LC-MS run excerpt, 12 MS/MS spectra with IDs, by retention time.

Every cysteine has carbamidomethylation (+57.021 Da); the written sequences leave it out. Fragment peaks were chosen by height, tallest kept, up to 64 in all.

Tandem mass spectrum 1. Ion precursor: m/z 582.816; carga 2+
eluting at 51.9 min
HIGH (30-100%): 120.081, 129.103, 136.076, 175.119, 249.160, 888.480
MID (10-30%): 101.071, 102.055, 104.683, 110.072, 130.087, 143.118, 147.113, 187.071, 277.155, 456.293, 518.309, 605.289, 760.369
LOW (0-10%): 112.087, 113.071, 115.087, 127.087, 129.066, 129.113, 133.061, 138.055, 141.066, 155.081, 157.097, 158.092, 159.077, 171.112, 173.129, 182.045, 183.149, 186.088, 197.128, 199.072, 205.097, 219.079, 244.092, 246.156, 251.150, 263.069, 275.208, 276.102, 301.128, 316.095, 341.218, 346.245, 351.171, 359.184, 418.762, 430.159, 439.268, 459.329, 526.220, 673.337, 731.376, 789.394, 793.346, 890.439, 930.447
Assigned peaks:
mz,ion
102.06,imm(E)
129.10,y1-H2O
130.09,y1-NH3
136.08,imm(Y)
147.11,y1
249.16,a2
275.21,y2
277.16,b2
346.25,y3
430.16,int ADNE
459.33,y4
888.48,y8
Peptide: YIADNELAKK
Estimated probability: 0.99
Modified residues: none | Calculated mass: 1163.6186 Da | Explained intensity: 39% | Neutral mass: 1163.617 Da

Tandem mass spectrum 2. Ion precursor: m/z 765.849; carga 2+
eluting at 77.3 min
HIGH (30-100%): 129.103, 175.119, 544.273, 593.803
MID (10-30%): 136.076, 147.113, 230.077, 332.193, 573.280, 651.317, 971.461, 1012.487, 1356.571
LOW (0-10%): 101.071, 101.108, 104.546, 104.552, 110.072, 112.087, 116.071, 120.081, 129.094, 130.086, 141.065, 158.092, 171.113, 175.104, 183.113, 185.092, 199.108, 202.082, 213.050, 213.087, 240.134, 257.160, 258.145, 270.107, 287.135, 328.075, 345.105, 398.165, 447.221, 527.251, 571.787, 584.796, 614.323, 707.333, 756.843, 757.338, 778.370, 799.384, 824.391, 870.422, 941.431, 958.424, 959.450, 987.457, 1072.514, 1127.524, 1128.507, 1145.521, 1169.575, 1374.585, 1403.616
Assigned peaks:
mz,ion
112.09,imm(R-NH3)
158.09,y1-NH3
171.11,int PT-CO
175.12,y1
185.09,int DP-CO
199.11,int PT
202.08,a2
213.05,b2-NH3
213.09,int DP
230.08,b2
328.08,b3-NH3
345.11,b3
573.28,y4
584.80,y10-H2O²⁺
593.80,y10²⁺
614.32,int PTTASR
651.32,y11²⁺
756.84,precursor-H2O²⁺
757.34,precursor-NH3²⁺
799.38,y6-NH3
870.42,y7-NH3
958.42,b9
1072.51,y9-NH3
1169.58,y10-NH3
Peptide: NDDPTTASRPWDR
Estimated probability: 0.90
Modified residues: none | Calculated mass: 1529.6859 Da | Explained intensity: 53% | Neutral mass: 1529.683 Da
Looks chimeric with: KAGEGFYAYPDGQK, 2+, precursor 765.87. Ions: y1 147.11, b3 257.16, y3 332.19, y4 447.22, y5 544.27, y6 707.33, y7 778.37, b8 824.39, b9 987.46, y10 1145.52

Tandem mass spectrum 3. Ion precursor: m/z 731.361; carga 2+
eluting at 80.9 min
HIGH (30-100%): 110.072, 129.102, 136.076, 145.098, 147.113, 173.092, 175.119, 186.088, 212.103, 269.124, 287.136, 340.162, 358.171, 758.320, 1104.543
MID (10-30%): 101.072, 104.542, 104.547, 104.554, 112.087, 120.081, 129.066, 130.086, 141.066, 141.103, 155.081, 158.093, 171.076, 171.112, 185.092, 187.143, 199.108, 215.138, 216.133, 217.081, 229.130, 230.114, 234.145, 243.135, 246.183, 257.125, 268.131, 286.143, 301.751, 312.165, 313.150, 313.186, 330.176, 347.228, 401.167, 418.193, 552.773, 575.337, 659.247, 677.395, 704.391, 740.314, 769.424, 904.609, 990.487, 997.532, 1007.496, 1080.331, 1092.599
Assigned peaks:
mz,ion
101.07,int AG-CO
129.07,int AG
129.10,y1-H2O
130.09,y1-NH3
145.10,a2
147.11,y1
155.08,b2-H2O
173.09,b2
185.09,int PS
186.09,int AGG
212.10,b3-H2O
216.13,y2-H2O
217.08,int TD
230.11,b3
234.15,y2
257.13,int AGGA
269.12,b4-H2O
287.14,b4
313.15,int GAPS
330.18,a5
340.16,b5-H2O
347.23,y3
358.17,b5
401.17,int PSTD
552.77,y10²⁺
575.34,y5
659.25,int PSTDEE
704.39,y6
740.31,b9-H2O
758.32,b9
1007.50,y9
1104.54,y10
Peptide: TAGGAPSTDEEVLSK
Estimated probability: 0.90
Modified residues: none | Calculated mass: 1460.6995 Da | Explained intensity: 65% | Neutral mass: 1460.707 Da

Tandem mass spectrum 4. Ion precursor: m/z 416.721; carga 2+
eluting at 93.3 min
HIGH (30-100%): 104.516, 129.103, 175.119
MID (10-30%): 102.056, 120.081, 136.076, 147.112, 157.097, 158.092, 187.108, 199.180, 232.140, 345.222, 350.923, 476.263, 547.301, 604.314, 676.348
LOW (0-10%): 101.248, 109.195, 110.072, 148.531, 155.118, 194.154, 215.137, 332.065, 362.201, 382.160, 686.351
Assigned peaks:
mz,ion
102.06,imm(E)
129.10,a2
157.10,b2
158.09,y1-NH3
175.12,y1
232.14,y2
345.22,y3
476.26,y4
547.30,y5
676.35,y6
Peptide: GVEAMLGR
Estimated probability: 0.99
Modified residues: none | Calculated mass: 831.4273 Da | Explained intensity: 51% | Neutral mass: 831.427 Da

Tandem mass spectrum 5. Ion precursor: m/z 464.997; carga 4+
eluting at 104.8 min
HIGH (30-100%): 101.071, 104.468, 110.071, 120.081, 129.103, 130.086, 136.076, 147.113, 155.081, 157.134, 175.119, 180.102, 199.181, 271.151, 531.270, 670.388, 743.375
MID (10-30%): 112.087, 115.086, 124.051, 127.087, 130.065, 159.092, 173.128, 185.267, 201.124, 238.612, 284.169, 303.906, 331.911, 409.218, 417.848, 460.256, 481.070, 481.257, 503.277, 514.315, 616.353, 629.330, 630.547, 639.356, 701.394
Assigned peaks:
mz,ion
101.07,imm(Q)
112.09,imm(R-NH3)
136.08,imm(Y)
175.12,y1
271.15,b2
514.32,y4
531.27,b4
629.33,y5
Peptide: RNPYLQDDLLDNPKR
Estimated probability: 0.90
Modified residues: none | Calculated mass: 1855.9541 Da | Explained intensity: 25% | Neutral mass: 1855.959 Da

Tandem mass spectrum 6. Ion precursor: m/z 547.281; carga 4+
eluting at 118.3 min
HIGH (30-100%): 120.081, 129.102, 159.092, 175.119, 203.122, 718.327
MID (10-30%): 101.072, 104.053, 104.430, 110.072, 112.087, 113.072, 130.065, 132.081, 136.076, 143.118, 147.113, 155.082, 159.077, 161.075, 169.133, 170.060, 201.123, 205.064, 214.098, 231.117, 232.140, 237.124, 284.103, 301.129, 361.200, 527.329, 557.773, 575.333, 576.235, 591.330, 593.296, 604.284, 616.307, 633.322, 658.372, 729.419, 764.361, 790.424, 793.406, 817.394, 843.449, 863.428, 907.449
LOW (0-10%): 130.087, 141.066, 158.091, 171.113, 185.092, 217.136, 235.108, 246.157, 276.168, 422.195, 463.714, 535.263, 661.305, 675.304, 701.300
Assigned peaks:
mz,ion
101.07,imm(Q)
110.07,imm(H)
112.09,imm(R-NH3)
136.08,imm(Y)
158.09,y1-NH3
159.09,imm(W)
175.12,y1
361.20,y2
422.20,b7²⁺
463.71,b8-H2O²⁺
535.26,b4
557.77,b10²⁺
593.30,b11²⁺
604.28,y4
661.31,y5
701.30,y6-NH3
718.33,y6
817.39,y7
Peptide: RQSYHGNTLGALAVGGNEWR
Estimated probability: 0.90
Modified residues: none | Calculated mass: 2185.0777 Da | Explained intensity: 41% | Neutral mass: 2185.095 Da

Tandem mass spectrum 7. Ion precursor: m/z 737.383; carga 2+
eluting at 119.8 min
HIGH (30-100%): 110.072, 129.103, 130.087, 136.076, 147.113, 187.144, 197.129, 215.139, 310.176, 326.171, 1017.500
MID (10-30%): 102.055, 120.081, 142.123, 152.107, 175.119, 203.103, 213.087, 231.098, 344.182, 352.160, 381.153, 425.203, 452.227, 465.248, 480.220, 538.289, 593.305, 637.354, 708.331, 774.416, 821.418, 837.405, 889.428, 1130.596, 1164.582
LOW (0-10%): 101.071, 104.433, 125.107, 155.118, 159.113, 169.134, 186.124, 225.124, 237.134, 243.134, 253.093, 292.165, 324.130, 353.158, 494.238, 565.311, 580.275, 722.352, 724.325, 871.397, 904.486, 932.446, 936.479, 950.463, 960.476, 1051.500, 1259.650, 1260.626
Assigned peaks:
mz,ion
102.06,imm(E)
110.07,imm(H)
129.10,y1-H2O
130.09,y1-NH3
136.08,imm(Y)
147.11,y1
187.14,a2
197.13,b2-H2O
203.10,int TE-CO
213.09,int TE-H2O
215.14,b2
225.12,int EL-H2O
231.10,int TE
237.13,int HV
243.13,int EL
253.09,int DH
292.17,y2-H2O
310.18,y2
324.13,int ADH
326.17,b3-H2O
344.18,b3
352.16,int DHV
381.15,int GADH
425.20,y3
465.25,int DHVI
538.29,y4
637.35,y5
774.42,y6
837.41,b8
936.48,b9
960.48,y8
1017.50,y9
1130.60,y10
1164.58,b11
Peptide: LTELGADHVIDYK
Estimated probability: 0.99
Modified residues: none | Calculated mass: 1472.7511 Da | Explained intensity: 75% | Neutral mass: 1472.751 Da

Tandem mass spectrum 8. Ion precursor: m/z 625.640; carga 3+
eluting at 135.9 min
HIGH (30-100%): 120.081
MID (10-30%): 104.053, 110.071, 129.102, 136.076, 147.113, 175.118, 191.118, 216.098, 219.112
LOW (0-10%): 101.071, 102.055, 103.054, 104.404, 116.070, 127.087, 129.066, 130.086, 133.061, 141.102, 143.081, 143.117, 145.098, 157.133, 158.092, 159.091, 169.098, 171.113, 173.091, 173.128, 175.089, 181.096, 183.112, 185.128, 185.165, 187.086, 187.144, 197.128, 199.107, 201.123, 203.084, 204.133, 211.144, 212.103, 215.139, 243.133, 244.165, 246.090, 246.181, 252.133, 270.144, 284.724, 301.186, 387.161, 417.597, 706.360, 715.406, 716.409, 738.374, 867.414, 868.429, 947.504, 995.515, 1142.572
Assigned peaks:
mz,ion
101.07,imm(Q)
102.06,imm(E)
104.05,imm(M)
120.08,imm(F)
129.10,y1-H2O
130.09,y1-NH3
136.08,imm(Y)
145.10,int TA-CO
147.11,y1
171.11,int PT-CO
173.09,int TA
175.09,int AM-CO
181.10,int PT-H2O
191.12,a2
199.11,int PT
203.08,int AM
212.10,int NP
216.10,int SQ
219.11,b2
246.09,int MN
246.18,y2
252.13,int PTA-H2O
270.14,int PTA
706.36,y12²⁺
738.37,y6
867.41,y7
995.52,y8
1142.57,y9
Peptide: FAMNPTAFKENYSQVK
Estimated probability: 0.99
Modified residues: none | Calculated mass: 1873.9033 Da | Explained intensity: 65% | Neutral mass: 1873.898 Da

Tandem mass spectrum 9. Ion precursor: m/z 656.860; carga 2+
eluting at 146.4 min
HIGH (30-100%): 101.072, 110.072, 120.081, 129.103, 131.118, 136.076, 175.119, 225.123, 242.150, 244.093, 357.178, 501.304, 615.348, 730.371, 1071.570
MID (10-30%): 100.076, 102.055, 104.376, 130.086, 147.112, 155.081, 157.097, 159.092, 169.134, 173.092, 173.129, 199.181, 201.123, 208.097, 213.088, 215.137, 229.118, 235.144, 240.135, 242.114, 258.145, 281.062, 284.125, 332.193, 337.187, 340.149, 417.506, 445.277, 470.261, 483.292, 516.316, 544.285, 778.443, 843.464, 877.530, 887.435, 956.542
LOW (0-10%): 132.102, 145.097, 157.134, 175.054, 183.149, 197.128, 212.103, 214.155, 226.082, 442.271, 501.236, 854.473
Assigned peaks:
mz,ion
101.07,imm(Q)
129.10,y1-H2O
130.09,y1-NH3
147.11,y1
214.16,a2
225.12,b2-NH3
240.14,int GSL-H2O
242.11,int PGS
242.15,b2
258.15,int GSL
340.15,b3-NH3
357.18,b3
470.26,b4
483.29,y5-H2O
501.30,y5
615.35,y6
730.37,y7
843.46,y8
956.54,y9
1071.57,y10
Peptide: LQDLLDNPGSLK
Estimated probability: 0.99
Modified residues: none | Calculated mass: 1311.7034 Da | Explained intensity: 46% | Neutral mass: 1311.705 Da

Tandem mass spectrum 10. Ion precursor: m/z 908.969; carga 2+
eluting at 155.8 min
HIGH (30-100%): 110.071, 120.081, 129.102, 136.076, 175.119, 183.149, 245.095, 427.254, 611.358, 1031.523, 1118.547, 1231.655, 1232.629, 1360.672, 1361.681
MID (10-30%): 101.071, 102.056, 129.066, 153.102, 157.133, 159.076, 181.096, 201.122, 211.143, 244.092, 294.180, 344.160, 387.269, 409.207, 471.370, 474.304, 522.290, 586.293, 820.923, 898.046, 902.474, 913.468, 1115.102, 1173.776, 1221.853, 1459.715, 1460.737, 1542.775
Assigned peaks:
mz,ion
101.07,imm(Q)
102.06,imm(E)
110.07,imm(H)
136.08,imm(Y)
175.12,y1
183.15,a2
201.12,int LS
211.14,b2
245.10,int PM[Oxidation]
294.18,b3-CH4SO
344.16,int PM[Oxidation]V
387.27,y3
474.30,y4
522.29,b5-CH4SO
586.29,b5
611.36,y5
902.47,y7
1031.52,y8
1118.55,y9
1231.66,y10
1360.67,y11
1361.68,y11 iso1
1542.78,y13-CH4SO
Peptide: LPM[Oxidation]VELSEQYHSLVR
Estimated probability: 0.99
Modified residues: oxidation on M3 | Calculated mass: 1815.9189 Da | Explained intensity: 64% | Neutral mass: 1815.923 Da

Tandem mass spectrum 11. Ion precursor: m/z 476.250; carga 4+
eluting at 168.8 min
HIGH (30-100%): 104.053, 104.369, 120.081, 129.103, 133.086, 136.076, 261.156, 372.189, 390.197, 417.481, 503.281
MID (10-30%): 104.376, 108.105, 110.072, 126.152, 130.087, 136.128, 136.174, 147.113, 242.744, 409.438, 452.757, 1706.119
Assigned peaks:
mz,ion
104.05,imm(M)
110.07,imm(H)
120.08,imm(F)
129.10,y1-H2O
130.09,y1-NH3
147.11,y1
261.16,y3
372.19,y4-H2O
390.20,y4
503.28,y5
Peptide: KEEFHASILNMVIEGGK
Estimated probability: 0.90
Modified residues: none | Calculated mass: 1900.9717 Da | Explained intensity: 54% | Neutral mass: 1900.971 Da

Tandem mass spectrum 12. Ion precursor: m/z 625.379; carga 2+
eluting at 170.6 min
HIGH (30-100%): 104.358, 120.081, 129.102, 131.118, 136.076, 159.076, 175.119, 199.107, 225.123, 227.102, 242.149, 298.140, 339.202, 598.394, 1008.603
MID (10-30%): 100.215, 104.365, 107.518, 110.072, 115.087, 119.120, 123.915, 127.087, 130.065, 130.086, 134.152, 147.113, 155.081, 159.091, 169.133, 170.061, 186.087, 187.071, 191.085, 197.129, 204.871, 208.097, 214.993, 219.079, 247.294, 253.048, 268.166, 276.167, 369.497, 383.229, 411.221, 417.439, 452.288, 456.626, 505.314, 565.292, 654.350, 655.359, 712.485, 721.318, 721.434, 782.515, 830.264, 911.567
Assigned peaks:
mz,ion
129.10,y1-H2O
130.09,y1-NH3
147.11,y1
225.12,b2-NH3
242.15,b2
268.17,int LPG
298.14,int PEA
339.20,b3
411.22,int PEAL
452.29,int PGLAI
598.39,y6
782.52,y8
911.57,y9
1008.60,y10
Peptide: LQPEALPGLAIK
Estimated probability: 0.90
Modified residues: none | Calculated mass: 1248.7442 Da | Explained intensity: 33% | Neutral mass: 1248.743 Da

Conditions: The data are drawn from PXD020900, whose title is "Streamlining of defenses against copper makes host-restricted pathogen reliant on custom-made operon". Source species: Bordetella bronchiseptica. Sample details: material: cells; medium: Stainer-Scholte medium. Enzyme: trypsin. The peptides were measured on Q Exactive.